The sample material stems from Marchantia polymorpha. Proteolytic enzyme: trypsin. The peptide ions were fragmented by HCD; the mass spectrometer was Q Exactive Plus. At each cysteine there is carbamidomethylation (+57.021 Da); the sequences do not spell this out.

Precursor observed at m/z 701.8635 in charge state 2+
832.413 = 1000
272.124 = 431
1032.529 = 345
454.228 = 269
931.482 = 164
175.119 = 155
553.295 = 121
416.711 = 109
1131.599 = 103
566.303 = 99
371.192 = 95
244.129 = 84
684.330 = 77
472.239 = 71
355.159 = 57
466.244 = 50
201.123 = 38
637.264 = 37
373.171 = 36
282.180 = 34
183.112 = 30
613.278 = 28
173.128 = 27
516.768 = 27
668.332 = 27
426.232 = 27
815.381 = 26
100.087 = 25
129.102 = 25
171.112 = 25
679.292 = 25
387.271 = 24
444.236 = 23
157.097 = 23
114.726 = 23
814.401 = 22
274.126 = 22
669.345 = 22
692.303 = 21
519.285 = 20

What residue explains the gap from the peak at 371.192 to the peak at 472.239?
Subtraction gives 101.047, which matches the residue mass of threonine (T) (101.048).

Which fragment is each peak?
175.119 y1
519.285 y4
832.413 y7
416.711 y7^2
931.482 y8
466.244 y8^2
1032.529 y9
516.768 y9^2
1131.599 y10
566.303 y10^2
272.124 b3
371.192 b4
472.239 b5
814.401 y7-H2O
815.381 y7-NH3
454.228 b5-H2O
553.295 b6-H2O
244.129 a3
129.102 internal GV-CO
157.097 internal GV
173.128 internal VT-CO
183.112 internal VT-H2O
201.123 internal VT

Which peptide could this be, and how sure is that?
DGVVTVPSEESKR
Assignment confidence: confident, 99%

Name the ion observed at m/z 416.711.
At m/z 416.711: y7^2, corresponding to the last 7 residues (PSEESKR), charge 2+.

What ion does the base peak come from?
The ion at m/z 832.413 is y7, corresponding to the last 7 residues (PSEESKR), charge 1+.

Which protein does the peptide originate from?
Peroxisomal nicotinamide adenine dinucleotide carrier (AXG93_496s1270, A0A176VR83), residues 45 to 57.